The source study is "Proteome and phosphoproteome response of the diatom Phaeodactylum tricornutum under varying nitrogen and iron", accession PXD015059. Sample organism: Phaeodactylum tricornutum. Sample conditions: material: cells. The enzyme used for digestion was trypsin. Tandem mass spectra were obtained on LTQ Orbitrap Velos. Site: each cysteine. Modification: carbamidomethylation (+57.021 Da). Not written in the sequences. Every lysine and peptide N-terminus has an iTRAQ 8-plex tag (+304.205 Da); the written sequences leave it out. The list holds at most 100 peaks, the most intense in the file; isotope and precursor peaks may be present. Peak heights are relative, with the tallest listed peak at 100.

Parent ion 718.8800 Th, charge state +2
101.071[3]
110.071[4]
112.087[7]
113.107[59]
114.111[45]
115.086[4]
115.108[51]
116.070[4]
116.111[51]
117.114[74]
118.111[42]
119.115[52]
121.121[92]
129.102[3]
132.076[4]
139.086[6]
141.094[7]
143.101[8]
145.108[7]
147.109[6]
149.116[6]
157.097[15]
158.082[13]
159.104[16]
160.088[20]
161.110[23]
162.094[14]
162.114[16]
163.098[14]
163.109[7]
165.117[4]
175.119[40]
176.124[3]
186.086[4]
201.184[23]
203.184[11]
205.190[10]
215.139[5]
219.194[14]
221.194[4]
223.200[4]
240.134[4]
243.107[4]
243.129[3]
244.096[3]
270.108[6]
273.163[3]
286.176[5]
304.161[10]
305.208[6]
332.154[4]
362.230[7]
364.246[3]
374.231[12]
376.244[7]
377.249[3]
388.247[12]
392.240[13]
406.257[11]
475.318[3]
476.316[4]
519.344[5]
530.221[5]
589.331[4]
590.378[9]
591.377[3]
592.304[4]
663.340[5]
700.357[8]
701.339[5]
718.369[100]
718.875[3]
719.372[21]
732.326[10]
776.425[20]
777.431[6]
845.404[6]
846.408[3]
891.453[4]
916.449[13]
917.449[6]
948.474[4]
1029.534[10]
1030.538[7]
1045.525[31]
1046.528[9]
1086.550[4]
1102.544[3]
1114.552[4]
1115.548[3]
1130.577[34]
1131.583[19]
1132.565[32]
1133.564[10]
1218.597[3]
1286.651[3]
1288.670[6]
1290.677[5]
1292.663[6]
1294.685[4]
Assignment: SPGDLASGVSSR (confidence 0.99)
PTMs: only the fixed ones
Formula: C52[13C]7H101N18[15N]O22
Precursor error: -8.3 ppm
Intensity explained: 46%
Bonds covered: 7 of 11
Protein match: Uncharacterized protein (PHATR_46710, B5Y3J4)
Taxon: Phaeodactylum tricornutum
Neutral mass: 1435.745 Da
Specificity: one end was not made by the enzyme
Peak labels: 112.087 imm R-17, 113.107 reporter ion, 114.111 reporter ion, 115.108 reporter ion, 116.111 reporter ion, 117.114 reporter ion, 118.111 reporter ion, 119.115 reporter ion, 121.121 reporter ion, 175.119 y1, 176.124 y1+i, 332.154 y3-17, 364.246 a1, 392.240 b1, 592.304 y6, 663.340 y7, 776.425 y8, 777.431 y8+i, 891.453 y9, 948.474 y10, 1045.525 y11, 1046.528 y11+i